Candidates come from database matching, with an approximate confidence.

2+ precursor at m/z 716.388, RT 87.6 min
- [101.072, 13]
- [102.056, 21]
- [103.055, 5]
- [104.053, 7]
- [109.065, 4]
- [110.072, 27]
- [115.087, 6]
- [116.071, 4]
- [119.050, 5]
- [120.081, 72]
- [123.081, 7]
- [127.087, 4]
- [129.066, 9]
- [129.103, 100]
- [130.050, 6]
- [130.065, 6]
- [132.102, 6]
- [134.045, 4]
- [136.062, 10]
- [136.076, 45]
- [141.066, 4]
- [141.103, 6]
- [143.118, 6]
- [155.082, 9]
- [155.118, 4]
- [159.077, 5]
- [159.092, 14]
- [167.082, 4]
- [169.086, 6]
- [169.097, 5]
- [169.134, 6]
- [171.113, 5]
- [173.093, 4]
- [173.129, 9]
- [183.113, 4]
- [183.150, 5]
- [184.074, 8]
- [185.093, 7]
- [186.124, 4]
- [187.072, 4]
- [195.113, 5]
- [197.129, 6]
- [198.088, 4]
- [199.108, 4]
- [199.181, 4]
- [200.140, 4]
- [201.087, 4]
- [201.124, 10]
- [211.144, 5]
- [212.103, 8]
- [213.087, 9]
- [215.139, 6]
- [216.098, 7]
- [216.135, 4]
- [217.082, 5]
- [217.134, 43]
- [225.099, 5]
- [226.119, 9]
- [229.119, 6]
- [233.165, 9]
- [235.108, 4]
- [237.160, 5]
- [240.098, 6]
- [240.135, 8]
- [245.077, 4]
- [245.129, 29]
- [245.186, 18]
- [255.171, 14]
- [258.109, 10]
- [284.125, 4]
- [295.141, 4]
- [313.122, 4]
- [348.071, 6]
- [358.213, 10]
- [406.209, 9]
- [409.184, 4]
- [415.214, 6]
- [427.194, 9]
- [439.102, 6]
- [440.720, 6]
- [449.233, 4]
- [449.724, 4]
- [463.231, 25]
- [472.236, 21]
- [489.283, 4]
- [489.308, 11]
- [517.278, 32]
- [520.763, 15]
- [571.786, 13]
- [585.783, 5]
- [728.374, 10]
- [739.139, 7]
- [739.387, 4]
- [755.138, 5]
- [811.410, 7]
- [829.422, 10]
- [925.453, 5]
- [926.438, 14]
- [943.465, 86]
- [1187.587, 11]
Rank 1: PPGPPAPNTNPFLL (prob. 99%)
Mods: none | Formula: C68H102N16O18 | Theoretical neutral mass: 1430.7558 Da | Bonds covered: 7 of 13 | Source protein: Epsin-1 (Epn1, Q80VP1) | Location: 562-575 | Species: Mus musculus | Measured neutral mass: 1430.761 Da
Peak assignments: 120.081 = imm F; 132.102 = y1; 195.113 = b2; 245.186 = y2; 358.213 = int(PFL); 427.194 = int(PNTN); 489.283 = a6; 489.308 = y4; 517.278 = b6; 728.374 = b8; 811.410 = b9-H2O; 829.422 = b9; 925.453 = b10-H2O; 926.438 = b10-NH3; 943.465 = b10; 1187.587 = b12

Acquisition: Organism of origin: Mus musculus. The spectra come from peptides that were not subjected to protease digestion. The fragments were produced by HCD.